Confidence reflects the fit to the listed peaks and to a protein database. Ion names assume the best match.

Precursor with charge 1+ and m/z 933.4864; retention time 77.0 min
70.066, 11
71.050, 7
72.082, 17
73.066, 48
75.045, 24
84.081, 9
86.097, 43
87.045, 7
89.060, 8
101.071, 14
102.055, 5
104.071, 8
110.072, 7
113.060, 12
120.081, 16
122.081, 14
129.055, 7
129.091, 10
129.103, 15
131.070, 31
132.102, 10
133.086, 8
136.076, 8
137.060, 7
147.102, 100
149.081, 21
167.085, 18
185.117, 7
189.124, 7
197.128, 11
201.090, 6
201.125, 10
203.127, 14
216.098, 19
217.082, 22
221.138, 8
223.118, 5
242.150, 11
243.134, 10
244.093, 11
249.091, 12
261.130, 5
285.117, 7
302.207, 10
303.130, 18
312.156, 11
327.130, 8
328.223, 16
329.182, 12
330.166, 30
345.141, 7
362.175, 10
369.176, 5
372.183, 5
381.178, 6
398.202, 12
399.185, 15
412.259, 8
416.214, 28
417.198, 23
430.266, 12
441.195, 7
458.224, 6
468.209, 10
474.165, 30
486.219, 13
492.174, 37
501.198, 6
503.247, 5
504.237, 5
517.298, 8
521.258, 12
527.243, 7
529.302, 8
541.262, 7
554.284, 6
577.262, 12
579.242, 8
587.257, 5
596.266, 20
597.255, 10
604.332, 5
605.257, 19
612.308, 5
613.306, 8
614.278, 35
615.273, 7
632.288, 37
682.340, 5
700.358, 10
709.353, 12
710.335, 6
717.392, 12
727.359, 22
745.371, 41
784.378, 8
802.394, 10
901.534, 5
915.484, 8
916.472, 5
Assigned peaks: 86.10 -> imm(L/I) | 101.07 -> imm(Q) | 102.06 -> imm(E) | 132.10 -> y1 | 189.12 -> y2 | 217.08 -> b2 | 285.12 -> internal SSQ-H2O | 302.21 -> y3 | 303.13 -> internal SSQ | 329.18 -> internal SQL | 330.17 -> b3 | 399.19 -> b4-H2O | 412.26 -> y4-H2O | 416.21 -> internal LSSQ | 417.20 -> b4 | 430.27 -> y4 | 486.22 -> b5-H2O | 517.30 -> y5 | 604.33 -> y6 | 614.28 -> b6-H2O | 632.29 -> b6 | 727.36 -> b7-H2O | 745.37 -> b7 | 784.38 -> b8-H2O | 802.39 -> b8 | 915.48 -> prec-H2O
ID: SELSSQLGL
Confidence in the match: high
PTMs: none
Precursor error: -2.5 ppm
Stretches of unproven order: S1-E2

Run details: Taxon: Homo sapiens. Recorded for this sample: strain: HMy2.C1R transfected with HLA-B*40:02; material: B lymphoblastoid cells; extract: HLA class I-bound peptides (W6/32 immunoaffinity, acid elution). The experiment did not involve protease digestion of the sample. Spectra were recorded on Q Exactive using HCD fragmentation.